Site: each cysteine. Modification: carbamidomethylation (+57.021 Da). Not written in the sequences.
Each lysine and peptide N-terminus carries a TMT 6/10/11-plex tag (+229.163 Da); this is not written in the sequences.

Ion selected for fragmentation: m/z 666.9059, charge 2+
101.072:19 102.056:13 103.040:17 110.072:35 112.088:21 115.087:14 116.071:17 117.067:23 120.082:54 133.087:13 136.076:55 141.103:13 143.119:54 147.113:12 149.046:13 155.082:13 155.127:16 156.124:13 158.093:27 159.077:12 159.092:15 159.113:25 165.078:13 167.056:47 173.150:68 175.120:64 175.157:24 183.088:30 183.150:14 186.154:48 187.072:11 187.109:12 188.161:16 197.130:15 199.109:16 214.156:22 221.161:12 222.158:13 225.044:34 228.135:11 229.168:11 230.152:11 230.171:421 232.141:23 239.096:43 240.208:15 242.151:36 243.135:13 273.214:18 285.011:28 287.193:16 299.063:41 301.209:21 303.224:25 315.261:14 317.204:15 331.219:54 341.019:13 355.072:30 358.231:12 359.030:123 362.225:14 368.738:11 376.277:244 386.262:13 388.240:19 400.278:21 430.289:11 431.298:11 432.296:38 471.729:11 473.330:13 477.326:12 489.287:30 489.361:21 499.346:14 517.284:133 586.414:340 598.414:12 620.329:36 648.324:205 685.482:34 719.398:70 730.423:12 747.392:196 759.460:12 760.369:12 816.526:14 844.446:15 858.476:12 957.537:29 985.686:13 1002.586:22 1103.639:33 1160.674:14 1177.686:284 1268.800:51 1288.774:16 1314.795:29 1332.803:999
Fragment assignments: {"376.277": "y1", "489.361": "y2", "586.414": "y3", "685.482": "y4", "816.526": "y5", "1002.586": "y7", "331.219": "b1", "388.240": "b2", "517.284": "b3", "648.324": "b4", "747.392": "b5", "844.446": "b6", "957.537": "b7", "303.224": "a1", "489.287": "a3", "620.329": "a4", "719.398": "a5", "1332.803": "parent", "102.056": "imm. E", "230.171": "cleaved tag"}
Proposed peptide: TGEMVPIK
Chance of being right: 0.90
Formula: C54[13C]8H107N11[15N]2O16S | Calculated monoisotopic mass: 1331.7889 Da | Precursor error: +6.3 ppm | Intensity explained: 58% | Bonds covered: 7 of 7 | Protein: Efflux pump membrane transporter (acrB6, Q0K6E6) | Organism: Cupriavidus necator | Neutral mass: 1331.797 Da

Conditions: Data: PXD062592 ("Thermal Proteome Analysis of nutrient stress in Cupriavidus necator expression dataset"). This sample is of Cupriavidus necator H16 origin. The sample: strain: H16; material: cells. Digestion enzyme: trypsin. Acquisition instrument: Q Exactive. Peaks come from MaxQuant's processed lists, in which most multiply charged fragments are given as 1+.